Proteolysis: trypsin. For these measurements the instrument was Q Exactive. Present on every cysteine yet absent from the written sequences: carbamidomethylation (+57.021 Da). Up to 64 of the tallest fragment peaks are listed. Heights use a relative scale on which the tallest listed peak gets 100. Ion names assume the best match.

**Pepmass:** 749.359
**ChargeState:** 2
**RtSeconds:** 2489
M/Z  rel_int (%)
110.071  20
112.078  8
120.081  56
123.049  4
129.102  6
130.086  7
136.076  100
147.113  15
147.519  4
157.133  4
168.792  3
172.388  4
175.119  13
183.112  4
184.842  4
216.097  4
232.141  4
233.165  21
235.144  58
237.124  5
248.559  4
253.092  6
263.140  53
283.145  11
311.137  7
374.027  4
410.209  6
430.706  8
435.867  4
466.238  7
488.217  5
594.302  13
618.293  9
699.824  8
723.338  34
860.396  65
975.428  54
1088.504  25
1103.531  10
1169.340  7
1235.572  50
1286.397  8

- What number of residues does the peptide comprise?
  Residues: 12.

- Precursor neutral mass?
  Take the m/z, subtract 1.00728, multiply what remains by 2, and you get 1496.703 Da.

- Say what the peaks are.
  175.119,y1 +R
232.141,y2 +G
466.238,y4 +SF
594.302,y5 +Q
723.338,y6 +E
860.396,y7 +H
430.706,y7^2
975.428,y8 +D
488.217,y8^2
1088.504,y9 +I
1235.572,y10 +F
618.293,y10^2
699.824,y11^2 +Y
263.140,b2 +VY
410.209,b3 +F
235.144,a2
216.097,internal QS
253.092,internal DH
283.145,internal YF-CO
311.137,internal YF
110.071,immonium H
120.081,immonium F
136.076,immonium Y

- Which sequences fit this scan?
  VYFIDHEQSFGR
P(correct): 99%
Other contenders: none

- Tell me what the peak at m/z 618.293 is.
  The peak at m/z 618.293 is the ion y10^2, which here means the last 10 residues (FIDHEQSFGR), charge 2+.

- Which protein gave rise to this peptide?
  Glycogen synthase (glgA, S6A4N1, Treponema pedis), residues 84 to 95.